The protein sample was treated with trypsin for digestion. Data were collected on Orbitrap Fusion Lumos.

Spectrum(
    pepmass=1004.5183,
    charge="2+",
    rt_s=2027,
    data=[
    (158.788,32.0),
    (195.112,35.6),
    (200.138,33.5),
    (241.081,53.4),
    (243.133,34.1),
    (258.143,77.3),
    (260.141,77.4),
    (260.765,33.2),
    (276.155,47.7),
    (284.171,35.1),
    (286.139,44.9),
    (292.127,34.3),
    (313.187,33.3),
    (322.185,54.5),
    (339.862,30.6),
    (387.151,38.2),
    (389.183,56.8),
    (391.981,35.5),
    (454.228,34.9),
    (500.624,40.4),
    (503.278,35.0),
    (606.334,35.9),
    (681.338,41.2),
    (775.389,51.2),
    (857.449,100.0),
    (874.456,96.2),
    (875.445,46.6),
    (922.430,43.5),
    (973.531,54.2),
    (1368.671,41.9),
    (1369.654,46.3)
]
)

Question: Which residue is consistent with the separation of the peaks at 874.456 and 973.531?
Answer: Measured gap 99.075 versus residue mass 99.068: a match to valine (V).

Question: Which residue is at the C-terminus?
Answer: Lysine (K)

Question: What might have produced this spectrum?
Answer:
* MKEEQYLLVVNASNIEK (prob. 99%)

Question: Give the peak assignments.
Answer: {"y8": 874.46, "b2": 260.14, "y2-H2O": 258.14, "b3": 389.18, "y9": 973.53, "y7": 775.39, "y2": 276.16, "b7": 922.43, "int(EEQ)": 387.15, "y4": 503.28, "int(QY)": 292.13, "int(IE)": 243.13, "int(VVN)": 313.19}